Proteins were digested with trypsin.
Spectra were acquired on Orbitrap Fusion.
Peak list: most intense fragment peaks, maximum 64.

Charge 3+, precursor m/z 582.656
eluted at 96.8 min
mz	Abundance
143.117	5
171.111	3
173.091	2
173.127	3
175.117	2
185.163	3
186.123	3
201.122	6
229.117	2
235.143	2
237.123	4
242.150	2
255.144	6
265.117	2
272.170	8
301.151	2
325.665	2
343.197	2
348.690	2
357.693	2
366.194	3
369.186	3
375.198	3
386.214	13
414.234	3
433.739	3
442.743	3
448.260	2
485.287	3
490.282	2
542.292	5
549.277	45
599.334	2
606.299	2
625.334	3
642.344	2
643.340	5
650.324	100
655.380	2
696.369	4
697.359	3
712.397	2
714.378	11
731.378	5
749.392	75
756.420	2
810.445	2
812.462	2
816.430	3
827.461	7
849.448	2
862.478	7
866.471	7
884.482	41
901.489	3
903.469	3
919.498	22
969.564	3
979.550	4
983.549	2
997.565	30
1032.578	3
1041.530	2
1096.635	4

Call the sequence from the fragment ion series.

Precursor m/z = 582.656, charge = 3+, neutral mass = 1744.946 Da.

The y ions, taken from the C-terminus, build up from water plus a proton (19.018):
y1 175.117: +156.099 = R
y2 272.170: +97.053 = P
y3 386.214: +114.044 = N
y4 549.277: +163.063 = Y
y5 650.324: +101.047 = T
y6 749.392: +99.068 = V
y7 862.478: +113.086 = L/I
y8 919.498: +57.020 = G
y9 1032.578: +113.080 = L/I
Whole peptide (MH+) minus the last y ion: 713.38 = a gap, not read here

b series read N-terminus first; origin at a proton (1.007):
b2 186.123: +185.116 = a mass that would fit G + K
b3 301.151: +115.028 = D
b4 414.234: +113.083 = L/I
b5 542.292: +128.058 = Q
b6 643.340: +101.048 = T
b7 714.378: +71.038 = A
b8 827.461: +113.083 = L/I
b9 884.482: +57.021 = G
b10 997.565: +113.083 = L/I
b11 1096.635: +99.070 = V

Together the steps give {185.116}DLQTALGLVTYNPR, with each open stretch written as its mass. Leu and Ile weigh the same, so both are written L.

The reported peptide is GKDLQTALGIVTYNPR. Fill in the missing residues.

GK weighs 185.116, for the gap of 185.116.
Total: 1744.947 Da calculated, 1744.946 Da from the precursor.

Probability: 0.99
Matched peaks: {"y1": 175.117, "y2": 272.170, "y3": 386.214, "y4": 549.277, "y5": 650.324, "y5++": 325.665, "y6": 749.392, "y6++": 375.198, "y7": 862.478, "y8": 919.498, "y9": 1032.578, "b2": 186.123, "b3": 301.151, "b4": 414.234, "b5": 542.292, "b6": 643.340, "b7": 714.378, "b7++": 357.693, "b8": 827.461, "b9": 884.482, "b9++": 442.743, "b10": 997.565, "b11": 1096.635, "y2-NH3": 255.144, "y3-NH3": 369.186, "y6-H2O": 731.378, "y6-H2O++": 366.194, "y8-H2O": 901.489, "b6-H2O": 625.334, "b7-H2O": 696.369, "b7-H2O++": 348.690, "b9-H2O": 866.471, "b9-H2O++": 433.739, "b10-H2O": 979.550, "b10-H2O++": 490.282, "internal LG-CO": 143.117, "internal LG": 171.111, "internal TA": 173.091, "internal VT-CO": 173.127, "internal VT": 201.122, "internal DL": 229.117, "internal TY-CO": 237.123, "internal LQ": 242.150, "internal TY": 265.117, "internal LQT": 343.197}